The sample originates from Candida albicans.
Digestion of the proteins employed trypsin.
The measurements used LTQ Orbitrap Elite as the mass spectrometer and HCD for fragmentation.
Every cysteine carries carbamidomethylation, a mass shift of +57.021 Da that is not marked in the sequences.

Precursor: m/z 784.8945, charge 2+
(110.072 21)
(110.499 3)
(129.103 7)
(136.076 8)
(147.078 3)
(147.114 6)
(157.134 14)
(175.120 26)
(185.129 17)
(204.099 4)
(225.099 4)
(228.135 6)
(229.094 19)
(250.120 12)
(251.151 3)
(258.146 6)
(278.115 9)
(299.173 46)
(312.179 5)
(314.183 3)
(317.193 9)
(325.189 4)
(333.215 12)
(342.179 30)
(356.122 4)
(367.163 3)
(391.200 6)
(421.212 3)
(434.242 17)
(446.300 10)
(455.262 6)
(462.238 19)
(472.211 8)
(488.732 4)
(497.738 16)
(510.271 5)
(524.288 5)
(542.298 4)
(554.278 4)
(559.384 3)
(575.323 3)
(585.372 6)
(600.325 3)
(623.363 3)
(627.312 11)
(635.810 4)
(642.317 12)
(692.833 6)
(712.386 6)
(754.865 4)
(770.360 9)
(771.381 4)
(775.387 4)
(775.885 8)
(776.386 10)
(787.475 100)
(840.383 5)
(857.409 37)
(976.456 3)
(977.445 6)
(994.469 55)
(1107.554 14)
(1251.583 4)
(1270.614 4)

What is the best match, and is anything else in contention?
ALNYIHSQGICHR
Assignment confidence: almost certain

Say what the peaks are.
y8+ (994.47) | b3+ (299.17) | y7+ (857.41) | y1+ (175.12) | imm H (110.07) | b4+ (462.24) | b2+ (185.13) | a4+ (434.24) | y8++ (497.74) | y9+ (1107.55) | a2+ (157.13) | internal NY-CO (250.12) | y5+ (642.32) | precursor-NH3++ (776.39) | internal NY (278.12) | imm Y (136.08) | precursor-H2O++ (775.89) | y3+ (472.21) | y11++ (692.83) | b6+ (712.39) | internal LNY (391.20) | y8-NH3+ (977.45) | internal LN (228.14) | y2+ (312.18) | y7-NH3+ (840.38) | y10+ (1270.61) | y9++ (554.28) | y10++ (635.81) | y8-H2O++ (488.73) | internal HS (225.10) | y8-H2O+ (976.46) | b5+ (575.32) | internal IH (251.15)

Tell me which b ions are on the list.
b2, b3, b4, b5 and b6.

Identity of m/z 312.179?
m/z 312.179 is due to y2+, that is, the last 2 residues (HR), charge 1+.

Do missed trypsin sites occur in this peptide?
There are none.